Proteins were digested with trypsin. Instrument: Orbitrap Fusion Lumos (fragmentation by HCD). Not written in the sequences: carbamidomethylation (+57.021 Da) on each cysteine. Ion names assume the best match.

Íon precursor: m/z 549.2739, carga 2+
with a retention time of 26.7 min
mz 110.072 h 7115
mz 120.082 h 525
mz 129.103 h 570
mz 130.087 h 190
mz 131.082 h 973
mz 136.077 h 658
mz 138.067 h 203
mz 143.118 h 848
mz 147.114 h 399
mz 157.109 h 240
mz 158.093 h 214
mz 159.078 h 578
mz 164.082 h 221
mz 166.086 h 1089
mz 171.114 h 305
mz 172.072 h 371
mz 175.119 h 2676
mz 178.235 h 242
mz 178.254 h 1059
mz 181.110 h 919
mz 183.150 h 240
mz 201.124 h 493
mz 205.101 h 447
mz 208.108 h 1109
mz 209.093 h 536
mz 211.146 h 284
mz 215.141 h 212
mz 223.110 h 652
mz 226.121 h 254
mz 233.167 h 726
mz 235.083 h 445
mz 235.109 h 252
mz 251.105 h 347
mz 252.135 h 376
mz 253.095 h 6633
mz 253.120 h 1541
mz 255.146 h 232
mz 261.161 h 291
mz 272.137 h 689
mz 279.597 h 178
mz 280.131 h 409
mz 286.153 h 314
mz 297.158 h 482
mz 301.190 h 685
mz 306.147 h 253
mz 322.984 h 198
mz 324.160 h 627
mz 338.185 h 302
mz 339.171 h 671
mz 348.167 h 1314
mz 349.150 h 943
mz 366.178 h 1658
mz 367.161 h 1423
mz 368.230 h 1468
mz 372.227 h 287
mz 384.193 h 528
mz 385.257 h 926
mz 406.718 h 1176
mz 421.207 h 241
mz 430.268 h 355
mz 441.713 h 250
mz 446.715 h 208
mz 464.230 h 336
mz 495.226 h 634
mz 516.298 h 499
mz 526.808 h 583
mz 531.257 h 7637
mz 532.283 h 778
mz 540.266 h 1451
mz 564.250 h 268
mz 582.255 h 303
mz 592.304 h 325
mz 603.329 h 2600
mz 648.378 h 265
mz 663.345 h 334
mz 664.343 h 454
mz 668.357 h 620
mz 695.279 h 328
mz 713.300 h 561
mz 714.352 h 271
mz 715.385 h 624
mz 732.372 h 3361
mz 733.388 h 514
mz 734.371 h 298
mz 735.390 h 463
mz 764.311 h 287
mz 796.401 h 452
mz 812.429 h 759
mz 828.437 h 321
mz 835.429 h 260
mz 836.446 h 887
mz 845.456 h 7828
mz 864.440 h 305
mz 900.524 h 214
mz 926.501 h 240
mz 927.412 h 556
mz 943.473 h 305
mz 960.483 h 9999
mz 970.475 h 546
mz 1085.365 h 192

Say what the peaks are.
175.12: y1, 385.26: y3, 516.30: y4, 603.33: y5, 732.37: y6, 845.46: y7, 960.48: y8, 253.10: b2, 366.18: b3, 495.23: b4, 582.26: b5, 713.30: b6, 157.11: y1-H2O, 158.09: y1-NH3, 368.23: y3-NH3, 828.44: y7-NH3, 235.08: b2-H2O, 348.17: b3-H2O, 695.28: b6-H2O, 338.19: a3, 540.27: precursor-H2O^2, 183.15: internal-PI-CO, 211.15: internal-PI, 110.07: immonium H

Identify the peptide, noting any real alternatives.
HDIESMPIR (99%)

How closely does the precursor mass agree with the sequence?
Computed m/z 549.2740, giving -0.3 ppm error.

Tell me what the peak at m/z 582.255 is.
It is b5 at m/z 582.255: the first 5 residues (HDIES), charge 1+.

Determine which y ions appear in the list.
y1, y3, y4, y5, y6, y7 and y8.